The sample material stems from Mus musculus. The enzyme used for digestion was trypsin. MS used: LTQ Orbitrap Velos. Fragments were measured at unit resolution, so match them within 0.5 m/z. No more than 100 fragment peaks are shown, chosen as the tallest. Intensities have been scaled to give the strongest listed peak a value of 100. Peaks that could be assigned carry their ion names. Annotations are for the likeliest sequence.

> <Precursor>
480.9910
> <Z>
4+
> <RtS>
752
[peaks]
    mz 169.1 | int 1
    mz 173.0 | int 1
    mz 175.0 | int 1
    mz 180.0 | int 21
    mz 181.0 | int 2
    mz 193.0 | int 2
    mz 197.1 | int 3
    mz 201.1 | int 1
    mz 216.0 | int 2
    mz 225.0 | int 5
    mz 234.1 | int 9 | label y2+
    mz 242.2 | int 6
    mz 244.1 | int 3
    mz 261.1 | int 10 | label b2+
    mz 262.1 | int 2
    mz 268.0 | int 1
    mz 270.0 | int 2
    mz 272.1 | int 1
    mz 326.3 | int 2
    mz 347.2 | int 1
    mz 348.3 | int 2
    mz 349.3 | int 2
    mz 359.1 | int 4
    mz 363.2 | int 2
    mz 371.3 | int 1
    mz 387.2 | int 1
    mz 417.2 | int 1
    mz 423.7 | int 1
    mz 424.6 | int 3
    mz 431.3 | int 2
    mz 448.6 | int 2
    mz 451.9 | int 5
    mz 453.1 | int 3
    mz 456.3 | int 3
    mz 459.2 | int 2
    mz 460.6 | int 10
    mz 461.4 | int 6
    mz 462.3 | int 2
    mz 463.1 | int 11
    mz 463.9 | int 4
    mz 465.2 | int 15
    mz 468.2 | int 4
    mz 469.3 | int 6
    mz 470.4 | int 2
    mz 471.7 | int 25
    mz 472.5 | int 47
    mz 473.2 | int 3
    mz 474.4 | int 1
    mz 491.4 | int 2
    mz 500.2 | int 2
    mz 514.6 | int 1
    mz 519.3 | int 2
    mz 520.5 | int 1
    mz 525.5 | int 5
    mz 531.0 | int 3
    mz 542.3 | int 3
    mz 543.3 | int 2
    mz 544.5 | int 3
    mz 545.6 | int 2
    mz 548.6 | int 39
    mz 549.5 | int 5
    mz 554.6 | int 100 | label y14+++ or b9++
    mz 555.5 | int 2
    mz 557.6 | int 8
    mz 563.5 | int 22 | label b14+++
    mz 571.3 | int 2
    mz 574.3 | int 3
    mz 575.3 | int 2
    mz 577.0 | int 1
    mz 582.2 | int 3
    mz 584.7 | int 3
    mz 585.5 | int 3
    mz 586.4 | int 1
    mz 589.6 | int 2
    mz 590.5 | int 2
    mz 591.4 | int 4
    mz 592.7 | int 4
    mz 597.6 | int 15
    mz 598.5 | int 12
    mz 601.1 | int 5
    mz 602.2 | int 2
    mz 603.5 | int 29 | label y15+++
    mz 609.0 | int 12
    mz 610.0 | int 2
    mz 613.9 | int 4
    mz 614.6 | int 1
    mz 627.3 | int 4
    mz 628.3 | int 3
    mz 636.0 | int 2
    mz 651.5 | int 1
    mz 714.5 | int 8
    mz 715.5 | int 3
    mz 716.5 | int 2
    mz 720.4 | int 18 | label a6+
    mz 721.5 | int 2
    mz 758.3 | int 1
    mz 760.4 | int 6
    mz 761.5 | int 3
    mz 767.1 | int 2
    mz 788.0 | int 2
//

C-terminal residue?
K (lysine).

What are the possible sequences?
1. LM[Oxidation]SFRPIC[Carbamidomethyl]SANHKESK, probability 99%

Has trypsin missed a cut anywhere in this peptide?
Number missed: 1, directly after K13.

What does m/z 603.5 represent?
The peak at m/z 603.5 belongs to y15+++, i.e. the last 15 residues (MSFRPICSANHKESK), charge 3+.